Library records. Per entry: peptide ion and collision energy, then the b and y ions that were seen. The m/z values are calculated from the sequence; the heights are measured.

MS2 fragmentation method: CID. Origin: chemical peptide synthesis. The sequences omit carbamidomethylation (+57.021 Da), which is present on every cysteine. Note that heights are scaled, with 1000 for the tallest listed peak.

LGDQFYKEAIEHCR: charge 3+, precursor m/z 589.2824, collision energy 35
171.113,"31" "b2"
175.119,"30" "y1"
236.608,"102" "y3(2+)"
286.140,"489" "b3"
301.129,"134" "y4(2+)"
335.150,"193" "y2"
357.671,"128" "y5(2+)"
393.190,"118" "y6(2+)"
414.198,"156" "b4"
472.209,"577" "y3"
491.237,"71" "b8(2+)"
521.759,"146" "y8(2+)"
526.756,"187" "b9(2+)"
561.267,"377" "b5"
583.298,"257" "b10(2+)"
601.251,"583" "y4"
603.290,"345" "y9(2+)"
676.824,"552" "y10(2+)"
714.335,"328" "y5"
716.349,"161" "b12(2+)"
724.330,"110" "b6"
740.854,"229" "y11(2+)"
785.372,"48" "y6"
796.364,"109" "b13(2+)"
798.367,"604" "y12(2+)"
826.878,"1000" "y13(2+)"
852.425,"69" "b7"
914.415,"92" "y7"
981.468,"141" "b8"
1042.510,"18" "y8"
1052.505,"263" "b9"
1165.589,"81" "b10"
1294.631,"47" "b11"

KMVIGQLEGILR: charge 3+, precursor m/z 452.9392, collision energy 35
130.575,"3" "b2(2+)"
144.605,"2" "y2(2+)"
175.119,"114" "y1"
180.109,"4" "b3(2+)"
201.147,"13" "y3(2+)"
229.658,"23" "y4(2+)"
236.651,"4" "b4(2+)"
260.143,"58" "b2"
265.162,"3" "b5(2+)"
288.203,"210" "y2"
294.179,"123" "y5(2+)"
329.191,"131" "b6(2+)"
350.721,"323" "y6(2+)"
359.211,"166" "b3"
385.733,"345" "b7(2+)"
401.287,"132" "y3"
414.751,"51" "y7(2+)"
443.261,"330" "y8(2+)"
458.309,"1000" "y4"
472.295,"365" "b4"
478.765,"106" "b9(2+)"
499.803,"74" "y9(2+)"
529.317,"70" "b5"
535.307,"124" "b10(2+)"
549.338,"35" "y10(2+)"
587.351,"643" "y5"
591.849,"103" "b11(2+)"
614.858,"32" "y11(2+)"
657.375,"472" "b6"
700.435,"180" "y6"
770.459,"197" "b7"
828.494,"4" "y7"
885.515,"1" "y8"
899.502,"17" "b8"
956.523,"10" "b9"
1069.607,"4" "b10"
1097.668,"1" "y10"

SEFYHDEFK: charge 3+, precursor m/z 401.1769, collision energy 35
147.113,"34" "y1"
212.116,"36" "y3(2+)"
217.082,"1000" "b2"
269.629,"61" "y4(2+)"
294.181,"307" "y2"
332.640,"241" "b5(2+)"
338.158,"240" "y5(2+)"
364.150,"141" "b3"
390.153,"270" "b6(2+)"
419.690,"706" "y6(2+)"
423.224,"56" "y3"
454.675,"125" "b7(2+)"
527.214,"60" "b4"
528.209,"113" "b8(2+)"
538.251,"131" "y4"
664.273,"11" "b5"
675.310,"186" "y5"
838.373,"9" "y6"
908.342,"8" "b7"

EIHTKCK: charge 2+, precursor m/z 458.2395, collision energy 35
147.113,"30" "y1"
241.124,"7" "b4(2+)"
243.134,"300" "b2"
337.176,"18" "y5(2+)"
380.193,"1000" "b3"
385.187,"50" "b6(2+)"
393.718,"56" "y6(2+)"
481.241,"5" "b4"
673.345,"382" "y5"
769.366,"70" "b6"
786.429,"31" "y6"

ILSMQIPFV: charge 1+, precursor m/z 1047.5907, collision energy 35
314.207,"19" "b3"
362.207,"35" "y3"
445.248,"28" "b4"
475.292,"73" "y4"
573.307,"271" "b5"
603.350,"45" "y5"
686.391,"1000" "b6"
734.391,"23" "y6"
783.443,"43" "b7"
821.423,"29" "y7"
930.512,"970" "b8"
934.507,"34" "y8"

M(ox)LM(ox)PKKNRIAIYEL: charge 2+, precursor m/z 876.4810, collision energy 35
261.127,"42" "b2"
261.145,"42" "y2"
408.162,"104" "b3"
424.208,"43" "y3"
438.228,"8" "b7(2+)"
439.261,"3" "y7(2+)"
496.282,"7" "y8(2+)"
505.215,"10" "b4"
537.292,"23" "y4"
560.330,"5" "y9(2+)"
608.329,"93" "y5"
608.339,"93" "b10(2+)"
624.377,"81" "y10(2+)"
633.310,"691" "b5"
664.881,"368" "b11(2+)"
672.904,"215" "y11(2+)"
721.413,"22" "y6"
746.412,"1000" "b12(2+)"
746.421,"1000" "y12(2+)"
761.405,"79" "b6"
802.963,"112" "y13(2+)"
810.934,"907" "b13(2+)"
877.514,"13" "y7"
991.557,"286" "y8"
1031.549,"35" "b8"
1119.652,"266" "y9"
1144.633,"63" "b9"
1215.670,"55" "b10"
1247.747,"39" "y10"
1328.754,"58" "b11"
1344.800,"732" "y11"
1491.817,"24" "b12"
1491.835,"24" "y12"
1604.919,"1" "y13"

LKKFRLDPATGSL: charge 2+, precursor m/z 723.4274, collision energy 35
219.134,"5" "y2"
242.186,"16" "b2"
276.155,"4" "y3"
370.281,"8" "b3"
377.203,"35" "y4"
393.771,"2" "b6(2+)"
448.240,"10" "y5"
451.285,"6" "b7(2+)"
465.256,"8" "y9(2+)"
517.350,"11" "b4"
535.329,"38" "b9(2+)"
545.293,"606" "y6"
585.853,"135" "b10(2+)"
602.838,"210" "y11(2+)"
614.364,"115" "b11(2+)"
657.880,"354" "b12(2+)"
660.320,"50" "y7"
666.885,"204" "y12(2+)"
673.451,"38" "b5"
773.404,"7" "y8"
786.535,"37" "b6"
901.562,"1000" "b7"
929.505,"31" "y9"
998.615,"10" "b8"
1069.652,"65" "b9"
1076.573,"66" "y10"
1170.699,"10" "b10"
1204.668,"89" "y11"
1227.721,"6" "b11"
1314.753,"1" "b12"
1332.763,"1" "y12"

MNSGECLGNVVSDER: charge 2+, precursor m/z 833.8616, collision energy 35
246.091,"21" "b2"
304.162,"352" "y2"
333.123,"27" "b3"
390.144,"15" "b4"
419.188,"100" "y3"
438.215,"5" "y8(2+)"
506.221,"761" "y4"
519.187,"67" "b5"
574.772,"6" "y10(2+)"
605.289,"709" "y5"
639.293,"10" "y11(2+)"
667.804,"18" "y12(2+)"
679.217,"50" "b6"
704.357,"244" "y6"
711.320,"316" "y13(2+)"
768.341,"80" "y14(2+)"
792.302,"126" "b7"
818.400,"209" "y7"
849.323,"26" "b8"
875.422,"1000" "y8"
963.366,"68" "b9"
988.506,"311" "y9"
1062.434,"258" "b10"
1148.536,"447" "y10"
1161.503,"302" "b11"
1248.535,"53" "b12"
1277.579,"73" "y11"
1334.600,"145" "y12"
1363.562,"151" "b13"
1421.633,"137" "y13"
1492.604,"55" "b14"
1535.675,"4" "y14"

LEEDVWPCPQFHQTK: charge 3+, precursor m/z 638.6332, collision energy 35
243.134,"87" "b2"
248.160,"3" "y2"
257.143,"1" "y4(2+)"
330.677,"2" "y5(2+)"
372.177,"23" "b3"
376.219,"2" "y3"
443.233,"22" "y7(2+)"
487.203,"28" "b4"
513.278,"9" "y4"
523.248,"27" "y8(2+)"
571.774,"178" "y9(2+)"
586.272,"83" "b5"
660.346,"6" "y5"
664.814,"374" "y10(2+)"
714.348,"88" "y11(2+)"
771.862,"226" "y12(2+)"
772.351,"226" "b6"
788.405,"3" "y6"
833.870,"5" "b13(2+)"
836.383,"1000" "y13(2+)"
869.404,"5" "b7"
884.393,"8" "b14(2+)"
885.458,"21" "y7"
900.904,"89" "y14(2+)"
1029.435,"5" "b8"
1045.488,"2" "y8"
1126.487,"1" "b9"
1142.541,"21" "y9"
1254.546,"1" "b10"
1328.620,"1" "y10"
1427.689,"1" "y11"

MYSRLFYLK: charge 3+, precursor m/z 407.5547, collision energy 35
147.113,"89" "y1"
212.134,"7" "y3(2+)"
260.197,"35" "y2"
295.111,"123" "b2"
326.168,"19" "b5(2+)"
342.210,"31" "y5(2+)"
382.143,"33" "b3"
399.702,"65" "b6(2+)"
420.261,"9" "y6(2+)"
423.260,"25" "y3"
463.777,"784" "y7(2+)"
481.234,"22" "b7(2+)"
537.776,"34" "b8(2+)"
538.244,"152" "b4"
545.308,"1000" "y8(2+)"
570.329,"23" "y4"
651.328,"3" "b5"
683.413,"12" "y5"
798.397,"3" "b6"
961.460,"4" "b7"

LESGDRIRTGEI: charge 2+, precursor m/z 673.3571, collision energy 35
243.134,"41" "b2"
261.145,"9" "y2"
318.166,"4" "y3"
330.166,"13" "b3"
386.203,"1" "b7(2+)"
387.187,"7" "b4"
419.214,"6" "y4"
422.754,"496" "y7(2+)"
464.254,"77" "b8(2+)"
480.267,"16" "y8(2+)"
502.214,"20" "b5"
514.778,"27" "b9(2+)"
543.289,"182" "b10(2+)"
552.294,"971" "y10(2+)"
575.315,"55" "y5"
607.810,"195" "b11(2+)"
616.815,"1000" "y11(2+)"
658.315,"40" "b6"
688.399,"63" "y6"
771.400,"10" "b7"
844.500,"26" "y7"
927.501,"7" "b8"
1016.548,"1" "y9"
1085.570,"4" "b10"
1103.580,"1" "y10"

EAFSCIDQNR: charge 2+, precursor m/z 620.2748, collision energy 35
175.119,"6" "y1"
201.087,"46" "b2"
289.162,"180" "y2"
348.155,"63" "b3"
403.185,"60" "y6(2+)"
417.220,"424" "y3"
435.187,"43" "b4"
446.701,"252" "y7(2+)"
520.235,"715" "y8(2+)"
532.247,"1000" "y4"
555.753,"27" "y9(2+)"
595.218,"73" "b5"
645.331,"495" "y5"
708.302,"109" "b6"
805.362,"507" "y6"
823.329,"72" "b7"
892.394,"536" "y7"
951.388,"48" "b8"
1039.463,"104" "y8"
1065.431,"24" "b9"
1110.500,"4" "y9"